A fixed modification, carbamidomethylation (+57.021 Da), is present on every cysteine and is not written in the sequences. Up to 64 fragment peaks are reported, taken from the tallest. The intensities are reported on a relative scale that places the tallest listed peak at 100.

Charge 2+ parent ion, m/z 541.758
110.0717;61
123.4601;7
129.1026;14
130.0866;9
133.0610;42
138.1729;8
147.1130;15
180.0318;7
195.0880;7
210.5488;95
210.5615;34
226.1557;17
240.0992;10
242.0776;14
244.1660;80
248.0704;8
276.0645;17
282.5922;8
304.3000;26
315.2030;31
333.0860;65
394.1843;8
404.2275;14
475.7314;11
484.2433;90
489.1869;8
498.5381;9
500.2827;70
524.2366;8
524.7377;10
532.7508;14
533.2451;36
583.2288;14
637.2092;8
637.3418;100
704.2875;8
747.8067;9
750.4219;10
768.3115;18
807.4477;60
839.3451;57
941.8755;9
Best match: DCGLHGQAPK
Certainty: secure, 99%
Modifications: only the fixed ones; Theoretical neutral mass: 1081.4975 Da; Intensity explained: 72%; Taxon: Homo sapiens; Observed mass: 1081.501 Da; Stretches of unproven order: G6-Q7
Peak identities:
| m/z | ion |
|---|---|
| 110.0717 | Imm-H |
| 129.1026 | y1-18 |
| 130.0866 | y1-17 |
| 147.1130 | y1 |
| 195.0880 | int(HG) |
| 226.1557 | y2-18 |
| 244.1660 | y2 |
| 248.0704 | a2 |
| 276.0645 | b2 |
| 315.2030 | y3 |
| 333.0860 | b3 |
| 394.1843 | int(HGQA) |
| 404.2275 | y8^2+ |
| 475.7314 | y9-17^2+ |
| 484.2433 | y9^2+ |
| 500.2827 | y5 |
| 532.7508 | prec-18^2+ |
| 533.2451 | prec-17^2+ |
| 583.2288 | b5 |
| 637.3418 | y6 |
| 750.4219 | y7 |
| 768.3115 | b7 |
| 807.4477 | y8 |
| 839.3451 | b8 |

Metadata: organism=Homo sapiens. The proteins had been digested by trypsin. Fragmentation type: HCD.